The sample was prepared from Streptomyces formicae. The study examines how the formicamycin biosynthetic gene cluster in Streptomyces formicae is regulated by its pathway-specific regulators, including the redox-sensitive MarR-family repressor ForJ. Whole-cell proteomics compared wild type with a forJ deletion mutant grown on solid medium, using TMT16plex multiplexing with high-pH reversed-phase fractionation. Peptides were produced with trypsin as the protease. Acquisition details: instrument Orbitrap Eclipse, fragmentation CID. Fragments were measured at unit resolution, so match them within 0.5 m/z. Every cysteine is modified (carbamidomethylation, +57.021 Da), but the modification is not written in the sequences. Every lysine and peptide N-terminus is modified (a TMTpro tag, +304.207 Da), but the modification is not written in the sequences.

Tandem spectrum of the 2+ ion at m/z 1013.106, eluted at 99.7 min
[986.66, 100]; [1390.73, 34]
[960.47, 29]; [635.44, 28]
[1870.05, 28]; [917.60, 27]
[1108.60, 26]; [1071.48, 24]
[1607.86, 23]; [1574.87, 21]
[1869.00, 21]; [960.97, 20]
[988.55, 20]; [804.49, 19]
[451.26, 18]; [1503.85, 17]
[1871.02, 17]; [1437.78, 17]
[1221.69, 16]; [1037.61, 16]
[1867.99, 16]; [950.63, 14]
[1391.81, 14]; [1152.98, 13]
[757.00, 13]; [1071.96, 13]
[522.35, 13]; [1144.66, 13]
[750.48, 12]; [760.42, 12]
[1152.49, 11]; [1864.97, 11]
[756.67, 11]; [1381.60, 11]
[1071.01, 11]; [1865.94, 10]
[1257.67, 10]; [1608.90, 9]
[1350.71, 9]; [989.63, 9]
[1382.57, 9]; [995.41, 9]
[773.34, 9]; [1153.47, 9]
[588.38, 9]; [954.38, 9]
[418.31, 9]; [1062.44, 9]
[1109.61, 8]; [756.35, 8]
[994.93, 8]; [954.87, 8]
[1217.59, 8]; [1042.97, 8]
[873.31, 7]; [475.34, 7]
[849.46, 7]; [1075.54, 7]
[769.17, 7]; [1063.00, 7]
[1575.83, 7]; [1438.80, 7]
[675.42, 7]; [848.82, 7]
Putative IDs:
1) LGLSEIASSLDLAK 0.99
PTMs: only the fixed ones; Chemical formula: C78[13C]14H159N17[15N]4O28; Share of listed intensity explained: 47%; Bond coverage: 12 of 13; Precursor neutral mass: 2024.197 Da
Assigned peaks: {"1390.73": "b11", "635.44": "y3", "917.60": "b6", "1108.60": "y8", "1607.86": "y13", "1574.87": "b13", "988.55": "b7", "804.49": "b5", "451.26": "y1", "1503.85": "b12", "1437.78": "y11", "1221.69": "y9", "1037.61": "y7", "950.63": "y6", "1391.81": "b11 isotope", "522.35": "y2", "1144.66": "b9-H2O", "750.48": "y4", "1257.67": "b10-H2O", "1608.90": "y13 isotope", "1350.71": "y10", "989.63": "b7 isotope", "588.38": "b3", "418.31": "b1", "1109.61": "y8 isotope", "475.34": "b2", "1075.54": "b8", "1575.83": "b13 isotope", "1438.80": "y11 isotope", "675.42": "b4"}